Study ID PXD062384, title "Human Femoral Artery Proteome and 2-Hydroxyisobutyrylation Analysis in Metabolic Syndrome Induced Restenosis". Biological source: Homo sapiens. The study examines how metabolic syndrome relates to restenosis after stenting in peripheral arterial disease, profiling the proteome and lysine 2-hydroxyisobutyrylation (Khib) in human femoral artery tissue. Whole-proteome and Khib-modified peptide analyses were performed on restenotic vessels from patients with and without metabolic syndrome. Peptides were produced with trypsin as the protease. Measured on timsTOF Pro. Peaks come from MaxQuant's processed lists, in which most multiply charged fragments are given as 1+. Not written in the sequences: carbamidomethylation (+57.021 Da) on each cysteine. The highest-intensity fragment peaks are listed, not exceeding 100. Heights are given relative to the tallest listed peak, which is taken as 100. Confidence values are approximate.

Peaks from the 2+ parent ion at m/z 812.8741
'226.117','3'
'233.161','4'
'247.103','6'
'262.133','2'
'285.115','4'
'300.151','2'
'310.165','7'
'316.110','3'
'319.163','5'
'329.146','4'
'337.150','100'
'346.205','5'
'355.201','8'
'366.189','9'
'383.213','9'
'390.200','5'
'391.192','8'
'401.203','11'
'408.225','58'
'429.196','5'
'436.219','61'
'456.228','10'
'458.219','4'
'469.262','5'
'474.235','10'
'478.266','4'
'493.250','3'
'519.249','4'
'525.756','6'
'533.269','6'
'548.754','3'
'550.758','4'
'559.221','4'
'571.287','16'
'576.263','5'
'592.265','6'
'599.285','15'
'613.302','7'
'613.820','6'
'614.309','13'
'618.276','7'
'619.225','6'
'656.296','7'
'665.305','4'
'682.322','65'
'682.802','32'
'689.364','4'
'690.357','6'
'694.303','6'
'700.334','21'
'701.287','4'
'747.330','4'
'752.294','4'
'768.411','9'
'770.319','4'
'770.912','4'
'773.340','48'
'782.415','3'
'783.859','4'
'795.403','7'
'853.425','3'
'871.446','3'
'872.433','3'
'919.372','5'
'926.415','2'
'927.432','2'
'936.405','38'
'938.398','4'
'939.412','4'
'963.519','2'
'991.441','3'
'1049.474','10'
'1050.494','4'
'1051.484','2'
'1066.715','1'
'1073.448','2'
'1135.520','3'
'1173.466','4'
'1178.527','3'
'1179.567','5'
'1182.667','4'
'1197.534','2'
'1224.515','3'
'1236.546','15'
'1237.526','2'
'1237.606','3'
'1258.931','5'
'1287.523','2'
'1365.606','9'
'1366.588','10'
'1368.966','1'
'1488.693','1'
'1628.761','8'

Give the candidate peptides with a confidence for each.
1) FIEGELYCETHAR, 0.99

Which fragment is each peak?
ion	m/z
y6	773.340
y7	936.405
y11^2	682.802
y8	1049.474
y3-NH3	366.189
y3	383.213
y10^2	618.276
y5	613.302
b3	390.200
internal IEGE	429.196
b5	576.263
y7-NH3	919.372
b6	689.364
a2	233.161
y9	1178.527
b10-H2O	1224.515